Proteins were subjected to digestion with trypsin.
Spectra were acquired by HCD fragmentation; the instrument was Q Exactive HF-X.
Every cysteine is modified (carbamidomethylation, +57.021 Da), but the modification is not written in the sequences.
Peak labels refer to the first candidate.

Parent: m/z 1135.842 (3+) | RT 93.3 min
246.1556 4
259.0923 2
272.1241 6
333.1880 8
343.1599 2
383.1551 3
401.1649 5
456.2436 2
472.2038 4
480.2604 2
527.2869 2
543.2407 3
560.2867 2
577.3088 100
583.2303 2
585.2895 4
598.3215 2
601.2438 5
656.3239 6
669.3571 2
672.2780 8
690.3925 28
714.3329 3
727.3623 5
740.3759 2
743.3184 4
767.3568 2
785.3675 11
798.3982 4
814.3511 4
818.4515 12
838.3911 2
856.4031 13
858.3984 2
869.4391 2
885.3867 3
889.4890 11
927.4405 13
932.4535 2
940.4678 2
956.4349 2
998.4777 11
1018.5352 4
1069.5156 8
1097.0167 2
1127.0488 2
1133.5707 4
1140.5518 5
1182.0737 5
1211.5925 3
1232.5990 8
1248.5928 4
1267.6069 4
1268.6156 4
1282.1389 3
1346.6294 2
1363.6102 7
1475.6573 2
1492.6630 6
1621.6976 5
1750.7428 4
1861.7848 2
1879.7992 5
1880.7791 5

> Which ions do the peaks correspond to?
577.3088 y_5, 690.3925 y_6, 856.4031 b_9, 927.4405 b_10, 818.4515 y_7, 889.4890 y_8, 998.4777 b_11, 785.3675 b_8, 333.1880 y_3, 672.2780 b_7, 1069.5156 b_12, 1363.6102 y_12, 1492.6630 y_13, 272.1241 b_3, 1879.7992 y_16, 1621.6976 y_14, 401.1649 b_4, 1140.5518 b_13, 601.2438 b_6, 1248.5928 y_11, 1018.5352 y_9, 1750.7428 y_15, 472.2038 b_5, 246.1556 y_2, 1211.5925 b_14, 383.1551 b_4-H2O, 583.2303 b_6-H2O, 838.3911 b_9-H2O, 767.3568 b_8-H2O, 560.2867 y_5-NH3, 480.2604 y_4, 259.0923 internal EE, 1861.7848 y_16-H2O

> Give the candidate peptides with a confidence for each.
AEAEAEALAAAAAASEVEEEEDDDEAQLPFSAR (0.99)

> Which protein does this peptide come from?
ABC transporter-like (Esi_0120_0048, D7FIH0), residues 231 to 263.

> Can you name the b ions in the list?
b3, b4, b5, b6, b7, b8, b9, b10, b11, b12, b13 and b14.

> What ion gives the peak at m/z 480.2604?
The identity of the m/z 480.2604 peak is y_4: the last 4 residues (FSAR), charge 1+.